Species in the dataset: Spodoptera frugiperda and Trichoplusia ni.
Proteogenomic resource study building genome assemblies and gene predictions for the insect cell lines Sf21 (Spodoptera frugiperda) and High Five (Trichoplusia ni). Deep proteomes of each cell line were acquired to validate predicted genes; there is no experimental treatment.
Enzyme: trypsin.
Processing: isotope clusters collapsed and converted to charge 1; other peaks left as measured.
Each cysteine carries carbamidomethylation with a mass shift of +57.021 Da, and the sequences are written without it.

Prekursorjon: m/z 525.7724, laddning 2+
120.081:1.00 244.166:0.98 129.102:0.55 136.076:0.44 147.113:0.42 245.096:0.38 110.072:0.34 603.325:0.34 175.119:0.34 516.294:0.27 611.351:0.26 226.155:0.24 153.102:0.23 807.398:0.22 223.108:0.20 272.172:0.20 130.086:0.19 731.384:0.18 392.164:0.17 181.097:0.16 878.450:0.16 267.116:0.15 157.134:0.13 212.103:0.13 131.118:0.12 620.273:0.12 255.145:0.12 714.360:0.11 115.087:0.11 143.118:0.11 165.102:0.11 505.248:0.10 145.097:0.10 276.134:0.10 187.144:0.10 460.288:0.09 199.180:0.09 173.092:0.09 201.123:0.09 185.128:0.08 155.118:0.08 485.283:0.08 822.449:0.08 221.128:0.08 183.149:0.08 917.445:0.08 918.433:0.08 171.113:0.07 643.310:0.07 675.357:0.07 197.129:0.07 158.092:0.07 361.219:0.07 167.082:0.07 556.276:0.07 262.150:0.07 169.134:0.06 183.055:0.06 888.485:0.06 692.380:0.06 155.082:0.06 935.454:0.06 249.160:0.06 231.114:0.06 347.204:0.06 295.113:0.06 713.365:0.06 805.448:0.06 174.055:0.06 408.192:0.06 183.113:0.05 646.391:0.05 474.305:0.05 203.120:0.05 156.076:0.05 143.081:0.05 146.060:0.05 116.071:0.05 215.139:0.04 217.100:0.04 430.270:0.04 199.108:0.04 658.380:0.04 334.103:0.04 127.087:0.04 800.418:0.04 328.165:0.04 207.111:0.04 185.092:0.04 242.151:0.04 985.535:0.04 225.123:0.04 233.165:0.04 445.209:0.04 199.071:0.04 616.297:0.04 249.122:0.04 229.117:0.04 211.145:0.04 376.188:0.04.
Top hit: ATFQSPFPR 99%
Molecular formula: C49H71N13O13
Share of listed intensity explained: 24%
Bond coverage: 6 of 8
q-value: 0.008
Observed mass: 1049.530 Da
Peak identities: 120.08 -> imm(F); 603.33 -> y5; 175.12 -> y1; 516.29 -> y4; 272.17 -> y2; 731.38 -> y6; 878.45 -> y7; 255.15 -> y2-NH3; 714.36 -> y6-NH3; 145.10 -> a2; 173.09 -> b2; 158.09 -> y1-NH3; 155.08 -> b2-H2O